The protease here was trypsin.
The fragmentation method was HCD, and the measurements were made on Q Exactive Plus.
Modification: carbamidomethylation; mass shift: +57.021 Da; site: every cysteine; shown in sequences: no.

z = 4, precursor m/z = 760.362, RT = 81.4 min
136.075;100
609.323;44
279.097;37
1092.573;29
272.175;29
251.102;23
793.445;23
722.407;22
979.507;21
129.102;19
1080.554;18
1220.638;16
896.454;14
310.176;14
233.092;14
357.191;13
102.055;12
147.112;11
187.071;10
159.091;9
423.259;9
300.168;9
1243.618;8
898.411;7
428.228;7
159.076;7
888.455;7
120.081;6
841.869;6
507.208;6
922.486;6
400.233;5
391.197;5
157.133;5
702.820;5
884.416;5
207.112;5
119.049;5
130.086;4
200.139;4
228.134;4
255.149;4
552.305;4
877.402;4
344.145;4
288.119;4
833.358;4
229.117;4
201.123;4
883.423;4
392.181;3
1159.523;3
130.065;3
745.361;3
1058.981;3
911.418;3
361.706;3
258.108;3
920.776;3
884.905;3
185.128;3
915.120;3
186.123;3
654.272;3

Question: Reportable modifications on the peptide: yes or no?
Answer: Modifications to report: none.

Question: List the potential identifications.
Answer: YDLDFKEENNDGKNIYTGEALGELYK
P(correct): 99%

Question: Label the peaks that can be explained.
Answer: 102.055 (Imm-E), 120.081 (Imm-F), 129.102 (y1-H2O), 130.086 (y1-NH3), 136.075 (Imm-Y), 147.112 (y1), 157.133 (internal AL-CO), 159.076 (internal TG), 185.128 (internal AL), 186.123 (internal GK), 187.071 (internal GE), 200.139 (internal NI-CO), 201.123 (internal DL-CO), 228.134 (internal NI), 229.117 (internal DL), 251.102 (a2), 258.108 (internal GEA), 279.097 (b2), 288.119 (internal TGE), 300.168 (internal GKN), 310.176 (y2), 344.145 (internal DLD), 361.706 (y6(2+)), 391.197 (internal DFK), 392.181 (b3), 423.259 (y3), 507.208 (b4), 552.305 (y4), 609.323 (y5), 654.272 (b5), 722.407 (y6), 793.445 (y7), 833.358 (b14-NH3(2+)), 841.869 (b14(2+)), 883.423 (a7), 898.411 (b15(2+)), 911.418 (b7), 920.776 (y24(3+)), 922.486 (y8), 979.507 (y9), 1058.981 (b18(2+)), 1080.554 (y10), 1243.618 (y11)

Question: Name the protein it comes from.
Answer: phosphopyruvate hydratase (AXG93_2839s1230, A0A176VEL9), residues 305 to 330.